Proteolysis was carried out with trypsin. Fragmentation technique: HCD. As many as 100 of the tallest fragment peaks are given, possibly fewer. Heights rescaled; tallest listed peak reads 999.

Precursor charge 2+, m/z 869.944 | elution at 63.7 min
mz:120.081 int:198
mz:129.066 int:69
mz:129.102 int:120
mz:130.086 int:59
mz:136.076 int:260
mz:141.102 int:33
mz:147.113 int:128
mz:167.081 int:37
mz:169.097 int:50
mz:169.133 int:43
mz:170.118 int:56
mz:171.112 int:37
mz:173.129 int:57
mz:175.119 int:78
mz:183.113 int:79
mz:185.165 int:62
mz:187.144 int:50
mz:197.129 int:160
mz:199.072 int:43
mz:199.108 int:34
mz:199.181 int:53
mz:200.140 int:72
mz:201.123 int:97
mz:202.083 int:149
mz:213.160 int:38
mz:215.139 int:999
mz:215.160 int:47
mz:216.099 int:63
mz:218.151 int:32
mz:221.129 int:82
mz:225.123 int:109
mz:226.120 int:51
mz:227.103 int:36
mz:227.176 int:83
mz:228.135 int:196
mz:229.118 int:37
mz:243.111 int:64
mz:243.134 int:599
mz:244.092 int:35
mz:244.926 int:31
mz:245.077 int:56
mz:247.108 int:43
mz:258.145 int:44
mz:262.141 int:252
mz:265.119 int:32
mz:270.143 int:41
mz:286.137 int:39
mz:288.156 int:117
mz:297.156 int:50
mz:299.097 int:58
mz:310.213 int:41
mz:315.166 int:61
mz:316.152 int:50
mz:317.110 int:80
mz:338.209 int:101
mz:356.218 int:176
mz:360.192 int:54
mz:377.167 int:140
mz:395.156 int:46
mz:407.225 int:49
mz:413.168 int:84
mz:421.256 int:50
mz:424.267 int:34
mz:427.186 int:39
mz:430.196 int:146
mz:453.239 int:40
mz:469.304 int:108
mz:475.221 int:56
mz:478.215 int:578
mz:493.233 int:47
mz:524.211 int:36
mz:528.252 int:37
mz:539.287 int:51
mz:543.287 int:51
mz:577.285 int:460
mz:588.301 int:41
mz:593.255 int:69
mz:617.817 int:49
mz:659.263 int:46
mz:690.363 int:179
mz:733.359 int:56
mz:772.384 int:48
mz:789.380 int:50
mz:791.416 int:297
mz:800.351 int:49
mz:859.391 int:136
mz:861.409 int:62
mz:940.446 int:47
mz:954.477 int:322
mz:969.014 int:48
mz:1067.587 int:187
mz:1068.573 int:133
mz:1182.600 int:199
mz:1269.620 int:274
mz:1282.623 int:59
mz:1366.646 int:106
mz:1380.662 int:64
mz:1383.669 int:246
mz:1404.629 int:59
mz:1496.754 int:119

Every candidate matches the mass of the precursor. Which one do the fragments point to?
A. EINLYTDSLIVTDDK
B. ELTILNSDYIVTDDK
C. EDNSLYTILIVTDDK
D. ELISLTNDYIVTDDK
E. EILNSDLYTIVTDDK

Chosen: E (EILNSDLYTIVTDDK). Matched fragment ions of the b and y series: 9 for A, 10 for B, 7 for C, 10 for D and 14 for E.

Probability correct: 99%
Explained peaks:
215.139: a2
243.134: b2
478.215: y4
577.285: y5
954.477: y8
791.416: y7
1269.620: y11
136.076: Y immonium
262.141: y2
1383.669: y12
1182.600: y10
228.135: internal LN
690.363: y6
356.218: b3
202.083: internal NS
430.196: internal LNSD
377.167: y3
147.113: y1
129.102: y1-H2O
1496.754: y13
225.123: b2-H2O
1366.646: y12-NH3
338.209: b3-H2O
201.123: internal VT
227.176: internal IL
317.110: internal NSD
183.113: internal VT-H2O
200.140: internal LN-CO
185.165: internal IV-CO
315.166: internal LNS
130.086: y1-NH3
299.097: internal NSD-H2O
173.129: internal VT-CO
199.181: internal IL-CO
539.287: b5-H2O
297.156: internal LNS-H2O
316.152: internal SDL
493.233: internal DLYT
247.108: internal YT-H2O
453.239: b4-NH3
213.160: internal IV
229.118: internal DL
265.119: internal YT